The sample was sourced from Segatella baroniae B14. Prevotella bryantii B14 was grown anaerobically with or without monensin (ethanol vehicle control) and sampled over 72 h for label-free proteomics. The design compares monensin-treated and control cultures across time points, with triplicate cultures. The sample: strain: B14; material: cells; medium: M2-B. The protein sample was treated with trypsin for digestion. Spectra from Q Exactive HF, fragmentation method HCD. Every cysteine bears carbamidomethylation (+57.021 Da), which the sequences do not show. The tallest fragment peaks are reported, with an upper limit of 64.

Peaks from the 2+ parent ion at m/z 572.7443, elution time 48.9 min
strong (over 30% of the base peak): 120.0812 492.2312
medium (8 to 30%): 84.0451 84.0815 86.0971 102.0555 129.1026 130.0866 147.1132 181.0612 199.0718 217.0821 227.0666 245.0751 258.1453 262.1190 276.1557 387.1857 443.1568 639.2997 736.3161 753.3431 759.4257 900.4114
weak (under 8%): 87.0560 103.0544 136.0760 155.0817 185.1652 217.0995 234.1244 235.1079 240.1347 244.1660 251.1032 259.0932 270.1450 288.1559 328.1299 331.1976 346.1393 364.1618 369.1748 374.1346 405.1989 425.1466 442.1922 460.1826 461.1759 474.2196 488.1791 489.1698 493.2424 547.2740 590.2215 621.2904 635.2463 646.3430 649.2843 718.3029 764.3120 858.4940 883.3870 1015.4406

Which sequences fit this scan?
#1 EDFNFSEEK | 99%

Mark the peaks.
y1 +K at 147.11; y2 +E at 276.16; y3 +E at 405.20; y4 +S at 492.23; y5 +F at 639.30; y6 +N at 753.34; y7 +F at 900.41; y8 +D at 1015.44; b2 +ED at 245.08; y1-H2O at 129.10; y1-NH3 at 130.09; y2-H2O at 258.15; y3-H2O at 387.19; y4-H2O at 474.22; y5-H2O at 621.29; y6-NH3 at 736.32; y7-NH3 at 883.39; y7-NH3++ at 442.19; b2-H2O at 227.07; b3-H2O at 374.13; b4-H2O at 488.18; b5-H2O at 635.25; a1 at 102.06; a2 at 217.08; internal FS-H2O at 217.10; internal FN-CO at 234.12; internal FS at 235.11; internal EE at 259.09; internal FN at 262.12; immonium E-H2O at 84.05; immonium K-NH3 at 84.08; immonium N at 87.06; immonium F at 120.08
Apparently also in the isolation window: SSIVIVSESPK, 2+, precursor 573.33. Ions: y2 at 244.17; b3 at 288.16; y3 at 331.20; y5 at 547.27; y6 at 646.34; y7 at 759.43; y8 at 858.49